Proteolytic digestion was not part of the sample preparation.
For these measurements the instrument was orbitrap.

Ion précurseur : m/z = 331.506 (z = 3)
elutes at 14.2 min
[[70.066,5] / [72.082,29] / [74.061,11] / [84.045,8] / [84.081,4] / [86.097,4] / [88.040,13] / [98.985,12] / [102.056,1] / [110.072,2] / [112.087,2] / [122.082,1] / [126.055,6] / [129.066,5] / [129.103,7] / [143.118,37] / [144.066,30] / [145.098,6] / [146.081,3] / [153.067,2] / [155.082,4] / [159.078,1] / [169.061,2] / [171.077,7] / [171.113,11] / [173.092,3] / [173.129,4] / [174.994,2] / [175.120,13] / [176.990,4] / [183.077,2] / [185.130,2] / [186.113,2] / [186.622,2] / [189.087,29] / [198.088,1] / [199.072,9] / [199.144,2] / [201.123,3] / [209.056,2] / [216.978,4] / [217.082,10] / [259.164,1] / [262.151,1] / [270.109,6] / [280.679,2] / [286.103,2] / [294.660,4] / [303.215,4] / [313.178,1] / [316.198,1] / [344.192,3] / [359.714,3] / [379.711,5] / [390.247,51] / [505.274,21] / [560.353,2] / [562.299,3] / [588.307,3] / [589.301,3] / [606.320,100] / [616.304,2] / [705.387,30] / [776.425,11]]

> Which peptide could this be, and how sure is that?
DTAVTDSKR
Match probability: 0.99

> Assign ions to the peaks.
175.120: y1
303.215: y2
390.247: y3
505.274: y4
606.320: y5
705.387: y6
776.425: y7
217.082: b2
186.622: y3-H2O²⁺
588.307: y5-H2O
589.301: y5-NH3
294.660: y5-H2O²⁺
344.192: y6-H2O²⁺
379.711: y7-H2O²⁺
199.072: b2-H2O
270.109: b3-H2O
88.040: a1
189.087: a2
143.118: AV-CO internal
145.098: TA-CO internal
155.082: TA-H2O internal
171.113: AV internal
173.092: TA internal
173.129: VT-CO internal
201.123: VT internal
72.082: Imm-V
74.061: Imm-T
84.081: Imm-K-NH3
112.087: Imm-R-NH3

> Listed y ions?
y1, y2, y3, y4, y5, y6 and y7.

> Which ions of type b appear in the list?
b2.

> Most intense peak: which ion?
The peak at m/z 606.320 comes from y5, that is, the last 5 residues (TDSKR), charge 1+.

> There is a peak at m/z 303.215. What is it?
m/z 303.215 is assigned as y2, that is, the last 2 residues (KR), charge 1+.